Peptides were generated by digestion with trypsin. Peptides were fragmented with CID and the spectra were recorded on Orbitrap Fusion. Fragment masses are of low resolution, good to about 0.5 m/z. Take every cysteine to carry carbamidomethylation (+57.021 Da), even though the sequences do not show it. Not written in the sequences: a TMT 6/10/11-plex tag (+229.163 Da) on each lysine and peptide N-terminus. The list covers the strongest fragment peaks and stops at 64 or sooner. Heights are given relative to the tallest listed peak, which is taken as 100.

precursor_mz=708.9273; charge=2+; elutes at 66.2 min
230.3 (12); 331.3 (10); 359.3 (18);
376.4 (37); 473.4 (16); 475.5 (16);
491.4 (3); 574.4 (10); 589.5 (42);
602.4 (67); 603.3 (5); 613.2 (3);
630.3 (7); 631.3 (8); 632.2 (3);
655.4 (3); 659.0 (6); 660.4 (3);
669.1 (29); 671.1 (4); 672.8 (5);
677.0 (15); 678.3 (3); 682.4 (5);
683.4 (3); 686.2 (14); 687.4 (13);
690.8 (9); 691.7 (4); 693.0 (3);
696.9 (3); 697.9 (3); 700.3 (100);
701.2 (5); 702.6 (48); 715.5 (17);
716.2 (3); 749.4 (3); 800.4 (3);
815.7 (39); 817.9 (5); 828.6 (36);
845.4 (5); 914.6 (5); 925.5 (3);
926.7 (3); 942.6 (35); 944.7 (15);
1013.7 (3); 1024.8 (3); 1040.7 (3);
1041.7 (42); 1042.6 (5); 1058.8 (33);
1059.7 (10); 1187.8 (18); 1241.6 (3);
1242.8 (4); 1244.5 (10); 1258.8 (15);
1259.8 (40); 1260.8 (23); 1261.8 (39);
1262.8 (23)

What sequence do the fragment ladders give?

The precursor's neutral mass is 1415.840 Da, given m/z 708.9273 and charge 2+.

y ions in order from the C-terminus, measured from water plus a proton (19.018):
y1 376.4: +357.4 = K(+229.16)
y2 475.5: +99.1 = V
y3 589.5: +114.0 = N
y4 702.6: +113.1 = L/I
y5 815.7: +113.1 = L/I
y6 944.7: +129.0 = E
y7 1058.8: +114.1 = N
The whole peptide (MH+) lies 358.0 above the last y ion, matching E with the terminal +229.16

b ladder (N-terminus first), start = proton (1.007):
b1 359.3: +358.3 = E with the terminal +229.16
b2 473.4: +114.1 = N
b3 602.4: +129.0 = E
b4 715.5: +113.1 = L/I
b5 828.6: +113.1 = L/I
b6 942.6: +114.0 = N
b7 1041.7: +99.1 = V
MH+ - H2O - last b ion: 357.1 = K(+229.16)

The peptide assignment is ENEILNVK, for which the calculated mass is 1415.839 Da. Note that the steps do not separate L from I.

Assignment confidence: very strong, 99%
Assignments: 331.3 = a1+; 359.3 = b1+; 376.4 = y1+; 473.4 = b2+; 475.5 = y2+; 574.4 = a3+; 589.5 = y3+; 602.4 = b3+; 603.3 = b3+ M+1; 700.3 = precursor-H2O++; 702.6 = y4+; 715.5 = b4+; 815.7 = y5+; 828.6 = b5+; 914.6 = a6+; 925.5 = b6-NH3+; 926.7 = y6-H2O+; 942.6 = b6+; 944.7 = y6+; 1013.7 = a7+; 1024.8 = b7-NH3+; 1040.7 = y7-H2O+; 1041.7 = b7+; 1042.6 = b7+ M+1; 1058.8 = y7+; 1059.7 = y7+ M+1